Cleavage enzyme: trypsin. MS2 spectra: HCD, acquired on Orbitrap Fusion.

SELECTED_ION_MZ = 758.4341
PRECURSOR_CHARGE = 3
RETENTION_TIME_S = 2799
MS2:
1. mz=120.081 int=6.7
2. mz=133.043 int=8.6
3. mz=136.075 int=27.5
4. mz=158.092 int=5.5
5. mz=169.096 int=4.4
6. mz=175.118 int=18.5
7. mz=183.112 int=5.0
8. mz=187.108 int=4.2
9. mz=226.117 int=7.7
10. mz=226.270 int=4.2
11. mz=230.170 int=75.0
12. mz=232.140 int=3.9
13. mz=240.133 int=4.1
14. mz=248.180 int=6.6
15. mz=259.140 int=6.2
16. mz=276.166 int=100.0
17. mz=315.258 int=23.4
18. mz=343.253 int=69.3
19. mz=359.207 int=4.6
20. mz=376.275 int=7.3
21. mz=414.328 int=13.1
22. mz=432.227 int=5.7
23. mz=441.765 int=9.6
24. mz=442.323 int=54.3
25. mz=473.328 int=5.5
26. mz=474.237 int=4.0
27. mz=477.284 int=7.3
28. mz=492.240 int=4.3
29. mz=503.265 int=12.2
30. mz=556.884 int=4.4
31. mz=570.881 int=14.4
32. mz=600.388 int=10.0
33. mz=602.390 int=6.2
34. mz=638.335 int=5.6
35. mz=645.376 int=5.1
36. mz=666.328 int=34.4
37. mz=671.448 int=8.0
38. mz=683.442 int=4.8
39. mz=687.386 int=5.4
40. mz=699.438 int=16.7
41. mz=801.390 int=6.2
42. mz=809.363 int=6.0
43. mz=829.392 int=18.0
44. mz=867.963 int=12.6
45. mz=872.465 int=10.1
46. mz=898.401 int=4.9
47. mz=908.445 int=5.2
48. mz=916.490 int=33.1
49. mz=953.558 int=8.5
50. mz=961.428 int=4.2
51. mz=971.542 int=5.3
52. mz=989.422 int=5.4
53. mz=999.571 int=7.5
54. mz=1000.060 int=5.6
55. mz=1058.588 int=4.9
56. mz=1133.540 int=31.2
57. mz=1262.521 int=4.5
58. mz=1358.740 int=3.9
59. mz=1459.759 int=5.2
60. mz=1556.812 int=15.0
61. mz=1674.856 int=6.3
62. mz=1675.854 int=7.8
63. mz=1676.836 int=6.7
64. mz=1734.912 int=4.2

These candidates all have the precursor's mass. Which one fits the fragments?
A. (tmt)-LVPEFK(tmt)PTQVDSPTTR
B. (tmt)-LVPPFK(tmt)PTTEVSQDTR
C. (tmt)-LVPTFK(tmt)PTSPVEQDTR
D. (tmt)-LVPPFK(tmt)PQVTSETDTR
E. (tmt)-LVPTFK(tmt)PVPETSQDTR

Answer: D

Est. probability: 99%
Assigned peaks:
- 175.118: y1
- 276.166: y2
- 492.240: y4
- 809.363: y7
- 1133.540: y10
- 1734.912: y13
- 867.963: y13++
- 916.490: y14++
- 343.253: b1
- 442.323: b2
- 570.881: b6++
- 683.442: b8++
- 999.571: b14++
- 158.092: y1-NH3
- 259.140: y2-NH3
- 315.258: a1
- 414.328: a2
- 226.117: int. PQ
- 602.390: int. PFK(tmt)
- 699.438: int. PPFK(tmt)
- 120.081: imm. F
- 230.170: whole tag